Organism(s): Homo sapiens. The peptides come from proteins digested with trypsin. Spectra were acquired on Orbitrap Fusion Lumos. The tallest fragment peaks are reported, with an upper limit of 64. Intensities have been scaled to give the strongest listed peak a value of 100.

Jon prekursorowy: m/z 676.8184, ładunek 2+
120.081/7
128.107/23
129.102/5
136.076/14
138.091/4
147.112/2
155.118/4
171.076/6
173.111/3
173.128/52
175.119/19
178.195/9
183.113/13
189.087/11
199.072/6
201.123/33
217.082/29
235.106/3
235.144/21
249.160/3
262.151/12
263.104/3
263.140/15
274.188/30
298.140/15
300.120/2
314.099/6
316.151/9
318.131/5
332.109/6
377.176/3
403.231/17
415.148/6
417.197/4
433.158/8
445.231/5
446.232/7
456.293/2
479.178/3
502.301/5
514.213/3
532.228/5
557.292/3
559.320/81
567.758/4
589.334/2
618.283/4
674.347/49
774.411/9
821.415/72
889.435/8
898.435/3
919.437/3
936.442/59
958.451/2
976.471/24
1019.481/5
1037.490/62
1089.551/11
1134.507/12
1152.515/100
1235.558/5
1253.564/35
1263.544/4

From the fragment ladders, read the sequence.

The uncharged mass of the precursor at m/z 676.8184 (2+) is 1351.622 Da.

Starting from water plus a proton (19.018), the y series reads from the C-terminus:
y1 175.119: +156.101 = R
y2 274.188: +99.069 = V
y3 403.231: +129.043 = E
y4 502.301: +99.070 = V
y5 559.320: +57.019 = G
y6 674.347: +115.027 = D
y7 821.415: +147.068 = F
y8 936.442: +115.027 = D
y9 1037.490: +101.048 = T
y10 1152.515: +115.025 = D
y11 1253.564: +101.049 = T
Going from the last y ion to the whole peptide (MH+): 99.07 = V

b series, N-terminal end first, starting from the mass of a proton (1.007):
b2 201.123: +200.116 = maybe L/I + S, or T + V; order not shown
b3 316.151: +115.028 = D
b4 417.197: +101.046 = T
b5 532.228: +115.031 = D

It matches VTDTDFDGVEVR, which is 1351.626 Da by calculation.

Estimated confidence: 0.99
Peak identities: 120.081 -> imm. F; 173.128 -> a2; 175.119 -> y1; 183.113 -> b2-H2O; 189.087 -> internal-TD-CO; 199.072 -> internal-TD-H2O; 201.123 -> b2; 217.082 -> internal-TD; 235.106 -> internal-DF-CO; 263.104 -> internal-DF; 274.188 -> y2; 298.140 -> b3-H2O; 300.120 -> internal-TDT-H2O; 314.099 -> internal-DTD-H2O; 316.151 -> b3; 318.131 -> internal-TDT; 332.109 -> internal-DTD; 403.231 -> y3; 417.197 -> b4; 433.158 -> internal-TDTD; 479.178 -> internal-DTDF; 502.301 -> y4; 514.213 -> b5-H2O; 532.228 -> b5; 559.320 -> y5; 567.758 -> y10-H2O++; 618.283 -> y11-H2O++; 674.347 -> y6; 821.415 -> y7; 936.442 -> y8; 1019.481 -> y9-H2O; 1037.490 -> y9; 1134.507 -> y10-H2O; 1152.515 -> y10; 1235.558 -> y11-H2O; 1253.564 -> y11